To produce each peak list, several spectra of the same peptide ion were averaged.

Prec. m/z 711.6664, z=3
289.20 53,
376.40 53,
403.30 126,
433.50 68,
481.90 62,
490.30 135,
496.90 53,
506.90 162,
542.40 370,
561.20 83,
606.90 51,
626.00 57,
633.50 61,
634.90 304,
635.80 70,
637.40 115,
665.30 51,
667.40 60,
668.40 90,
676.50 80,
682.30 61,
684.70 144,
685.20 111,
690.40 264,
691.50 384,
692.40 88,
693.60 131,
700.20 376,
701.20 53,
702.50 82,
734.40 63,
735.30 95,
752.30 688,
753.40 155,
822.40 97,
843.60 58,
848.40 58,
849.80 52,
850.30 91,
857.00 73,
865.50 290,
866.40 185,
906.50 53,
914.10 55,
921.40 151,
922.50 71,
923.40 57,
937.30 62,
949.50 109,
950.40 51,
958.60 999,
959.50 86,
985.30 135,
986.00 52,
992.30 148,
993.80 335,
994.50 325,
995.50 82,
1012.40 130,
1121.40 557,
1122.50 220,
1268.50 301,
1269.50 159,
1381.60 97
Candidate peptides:
* IPTFDEFAAEFLDM[Oxidation]SNAAK, near certain
Modifications: oxidation on M14; Molecular formula: C96H141N21O32S; Theoretical neutral mass: 2131.9772 Da; Share of listed intensity explained: 69%; Cleavages seen: 12 of 18; Taxon: Schizosaccharomyces pombe
Fragment matches:
ion	m/z
y3	289.20
y4	403.30
y5	490.30
b9(2+)	496.90
y9(2+)	506.90
b10(2+)	561.20
y11(2+)	606.90
b11-H2O(2+)	626.00
y12-H2O(2+)	633.50
b11(2+)	634.90
y6	637.40
b12-H2O(2+)	682.30
b6-H2O	685.20
b12(2+)	691.50
y7-H2O	734.40
y7-NH3	735.30
y7	752.30
y7 iso1	753.40
b14(2+) or a7	822.40
y8-NH3	848.40
b7	850.30
b15-H2O(2+)	857.00
y8	865.50
y8 iso1	866.40
b16-H2O(2+)	914.10
b8	921.40
b8 iso1	922.50
b17-H2O(2+)	949.50
b17(2+)	958.60
b9	992.30
b18(2+)	993.80
y9	1012.40
b10	1121.40
b10 iso1	1122.50
b11	1268.50
b11 iso1	1269.50
b12	1381.60

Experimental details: Origin (species): Schizosaccharomyces pombe. Method used for fragmentation: CID. Low-resolution MS/MS; allow 0.5 m/z on fragment masses.